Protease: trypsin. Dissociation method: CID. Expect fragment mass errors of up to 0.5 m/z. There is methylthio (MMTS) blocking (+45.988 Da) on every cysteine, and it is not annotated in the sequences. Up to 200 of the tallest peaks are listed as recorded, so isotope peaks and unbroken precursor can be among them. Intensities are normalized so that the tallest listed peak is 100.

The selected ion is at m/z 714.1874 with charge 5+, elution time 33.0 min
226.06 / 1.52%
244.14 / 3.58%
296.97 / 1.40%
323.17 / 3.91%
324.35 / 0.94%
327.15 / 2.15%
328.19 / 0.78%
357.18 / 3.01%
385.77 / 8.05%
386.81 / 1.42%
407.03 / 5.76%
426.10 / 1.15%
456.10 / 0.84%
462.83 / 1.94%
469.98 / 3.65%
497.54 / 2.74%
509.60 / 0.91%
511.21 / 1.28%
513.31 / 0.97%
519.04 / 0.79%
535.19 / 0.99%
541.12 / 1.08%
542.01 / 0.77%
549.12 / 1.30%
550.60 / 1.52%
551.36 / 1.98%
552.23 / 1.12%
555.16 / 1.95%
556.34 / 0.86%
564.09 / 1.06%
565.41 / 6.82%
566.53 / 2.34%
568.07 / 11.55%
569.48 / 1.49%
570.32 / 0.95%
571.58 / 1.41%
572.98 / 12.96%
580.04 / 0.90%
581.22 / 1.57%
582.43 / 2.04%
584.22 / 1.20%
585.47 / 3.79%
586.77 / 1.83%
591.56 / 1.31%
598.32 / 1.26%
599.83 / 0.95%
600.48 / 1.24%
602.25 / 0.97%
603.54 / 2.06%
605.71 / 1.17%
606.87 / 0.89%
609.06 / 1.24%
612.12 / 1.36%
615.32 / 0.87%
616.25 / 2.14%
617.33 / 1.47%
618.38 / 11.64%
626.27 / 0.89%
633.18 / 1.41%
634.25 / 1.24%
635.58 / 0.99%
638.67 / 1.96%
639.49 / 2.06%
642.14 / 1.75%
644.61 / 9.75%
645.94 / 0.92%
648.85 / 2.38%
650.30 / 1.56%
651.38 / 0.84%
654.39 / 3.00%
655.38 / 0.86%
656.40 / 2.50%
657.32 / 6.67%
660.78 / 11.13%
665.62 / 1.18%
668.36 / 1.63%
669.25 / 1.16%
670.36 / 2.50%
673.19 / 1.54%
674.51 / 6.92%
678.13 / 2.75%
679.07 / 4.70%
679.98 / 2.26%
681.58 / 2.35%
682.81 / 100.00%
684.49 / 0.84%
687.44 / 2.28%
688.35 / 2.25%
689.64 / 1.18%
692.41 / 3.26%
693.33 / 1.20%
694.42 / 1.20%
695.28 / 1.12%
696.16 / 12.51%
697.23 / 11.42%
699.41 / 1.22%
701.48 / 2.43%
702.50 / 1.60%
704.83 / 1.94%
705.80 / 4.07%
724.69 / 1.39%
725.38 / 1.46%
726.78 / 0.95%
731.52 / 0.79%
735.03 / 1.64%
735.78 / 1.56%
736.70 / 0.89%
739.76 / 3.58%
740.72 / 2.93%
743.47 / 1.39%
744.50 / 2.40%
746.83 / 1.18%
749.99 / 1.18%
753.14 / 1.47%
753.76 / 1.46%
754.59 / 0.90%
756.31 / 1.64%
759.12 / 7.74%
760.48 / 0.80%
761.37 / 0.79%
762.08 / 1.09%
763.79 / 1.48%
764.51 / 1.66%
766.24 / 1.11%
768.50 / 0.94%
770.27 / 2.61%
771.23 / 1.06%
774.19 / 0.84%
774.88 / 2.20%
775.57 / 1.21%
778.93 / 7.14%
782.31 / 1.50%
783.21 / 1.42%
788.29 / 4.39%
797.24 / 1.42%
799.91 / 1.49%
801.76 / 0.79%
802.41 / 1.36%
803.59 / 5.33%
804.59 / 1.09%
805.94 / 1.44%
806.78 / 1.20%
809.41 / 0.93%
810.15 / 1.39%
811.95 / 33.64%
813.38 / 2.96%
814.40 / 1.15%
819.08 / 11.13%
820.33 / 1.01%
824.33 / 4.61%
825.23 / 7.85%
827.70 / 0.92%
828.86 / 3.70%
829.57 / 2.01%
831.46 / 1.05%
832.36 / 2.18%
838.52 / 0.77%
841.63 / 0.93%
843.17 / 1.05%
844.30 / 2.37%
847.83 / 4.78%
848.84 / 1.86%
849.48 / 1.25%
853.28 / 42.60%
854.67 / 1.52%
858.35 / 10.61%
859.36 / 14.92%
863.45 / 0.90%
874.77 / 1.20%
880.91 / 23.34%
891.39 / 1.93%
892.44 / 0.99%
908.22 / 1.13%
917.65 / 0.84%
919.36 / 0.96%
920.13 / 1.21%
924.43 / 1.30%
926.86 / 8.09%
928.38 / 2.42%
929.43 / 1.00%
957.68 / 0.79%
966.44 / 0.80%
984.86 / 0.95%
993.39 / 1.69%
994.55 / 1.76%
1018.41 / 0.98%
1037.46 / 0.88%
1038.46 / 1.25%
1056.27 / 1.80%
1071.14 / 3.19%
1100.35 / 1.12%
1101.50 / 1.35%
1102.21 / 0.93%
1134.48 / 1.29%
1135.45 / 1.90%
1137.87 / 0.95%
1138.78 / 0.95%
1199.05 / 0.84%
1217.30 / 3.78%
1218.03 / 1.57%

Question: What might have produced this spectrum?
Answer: SAPAKEESKPAPAKEDSKPAVTAAAPPKPVSGDIPK
ID confidence: 0.99

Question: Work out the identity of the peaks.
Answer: y2 (244.14); b4 (327.15); y11^2 (568.07); y18^3 (572.98); y6 (616.25); b18^3 (618.38); y20^3 or b19-18^3 (644.61); y21^3 (682.81); b25^3 (811.95); b16^2 (819.08); y18^2 (858.35); y27^3 (880.91); b18^2 (926.86); b9 (928.38); b9 M+1 (929.43); b25^2 (1217.30)

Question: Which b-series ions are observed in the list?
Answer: b4, b9, b16, b18 and b25.

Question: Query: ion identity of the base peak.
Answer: You are looking at y21^3 at m/z 682.81, which corresponds to the last 21 residues (DSKPAVTAAAPPKPVSGDIPK), charge 3+.

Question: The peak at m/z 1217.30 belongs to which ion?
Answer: m/z 1217.30, ion b25^2, the first 25 residues (SAPAKEESKPAPAKEDSKPAVTAAA), charge 2+.